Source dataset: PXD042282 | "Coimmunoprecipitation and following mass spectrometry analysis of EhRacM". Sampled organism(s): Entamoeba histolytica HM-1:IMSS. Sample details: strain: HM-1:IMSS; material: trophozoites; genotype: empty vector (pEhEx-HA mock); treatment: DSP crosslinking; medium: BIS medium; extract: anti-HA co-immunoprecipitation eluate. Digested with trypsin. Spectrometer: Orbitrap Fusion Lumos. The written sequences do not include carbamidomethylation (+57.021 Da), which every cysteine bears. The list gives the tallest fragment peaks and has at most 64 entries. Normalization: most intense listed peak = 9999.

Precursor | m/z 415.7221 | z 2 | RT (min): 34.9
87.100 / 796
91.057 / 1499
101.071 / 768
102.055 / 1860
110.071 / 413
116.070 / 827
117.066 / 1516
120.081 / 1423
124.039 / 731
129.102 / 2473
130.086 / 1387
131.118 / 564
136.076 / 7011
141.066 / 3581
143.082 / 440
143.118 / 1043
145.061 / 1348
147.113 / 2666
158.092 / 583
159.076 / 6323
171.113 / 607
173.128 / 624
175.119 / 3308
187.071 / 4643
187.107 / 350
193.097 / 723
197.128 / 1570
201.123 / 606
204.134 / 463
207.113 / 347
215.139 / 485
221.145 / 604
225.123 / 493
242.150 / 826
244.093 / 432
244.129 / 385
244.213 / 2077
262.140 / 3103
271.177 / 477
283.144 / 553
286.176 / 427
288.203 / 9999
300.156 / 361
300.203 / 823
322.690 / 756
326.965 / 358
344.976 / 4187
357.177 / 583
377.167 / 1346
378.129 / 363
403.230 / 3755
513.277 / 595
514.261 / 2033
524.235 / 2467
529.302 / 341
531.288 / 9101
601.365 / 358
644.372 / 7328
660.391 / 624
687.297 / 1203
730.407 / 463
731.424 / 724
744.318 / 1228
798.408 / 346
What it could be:
- GEIQDLR 0.98
Monoisotopic mass: 829.4294 Da | Precursor error: +0.3 ppm | Cleavages seen: 5 of 6 | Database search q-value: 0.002 | Protein match: Adaptor protein (AP) family protein (EHI_013040, B1N2V8) | Protein positions: 11-17 | Protein's organism: Entamoeba histolytica | Measured neutral mass: 829.430 Da | Stretches of unproven order: G1-E2
Peak assignments: 101.07 (Imm-Q), 102.06 (Imm-E), 158.09 (y1-NH3), 159.08 (a2), 175.12 (y1), 187.07 (b2), 242.15 (internal IQ), 244.09 (internal QD), 271.18 (y2-NH3), 288.20 (y2), 300.16 (b3), 322.69 (y5^2), 357.18 (internal IQD), 403.23 (y3), 513.28 (y4-H2O), 514.26 (y4-NH3), 531.29 (y4), 644.37 (y5)